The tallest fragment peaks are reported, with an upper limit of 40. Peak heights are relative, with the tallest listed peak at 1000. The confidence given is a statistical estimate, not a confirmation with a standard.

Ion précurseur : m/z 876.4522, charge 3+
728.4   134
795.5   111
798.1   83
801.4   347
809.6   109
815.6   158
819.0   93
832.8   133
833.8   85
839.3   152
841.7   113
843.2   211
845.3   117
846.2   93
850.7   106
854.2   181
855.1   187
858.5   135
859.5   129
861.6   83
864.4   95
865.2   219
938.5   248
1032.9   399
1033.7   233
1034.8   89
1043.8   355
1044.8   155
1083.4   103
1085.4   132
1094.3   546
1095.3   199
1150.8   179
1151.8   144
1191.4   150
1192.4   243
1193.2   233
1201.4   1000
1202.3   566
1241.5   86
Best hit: no confident match
Neutral mass: 2626.335 Da

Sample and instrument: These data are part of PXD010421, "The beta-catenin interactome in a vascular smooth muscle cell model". organism=Rattus norvegicus. Sample conditions: strain: A10 (ATCC CRL-1476); material: aortic vascular smooth muscle cells; medium: high glucose DMEM with 10% fetal bovine serum; treatment: anti-beta-catenin antibody pull-down; extract: immunoprecipitate eluate. Proteins were cut into peptides with trypsin. Instrument used: LTQ Orbitrap Elite. Fragmentation used: CID. Fragment m/z values are accurate only to about 0.5.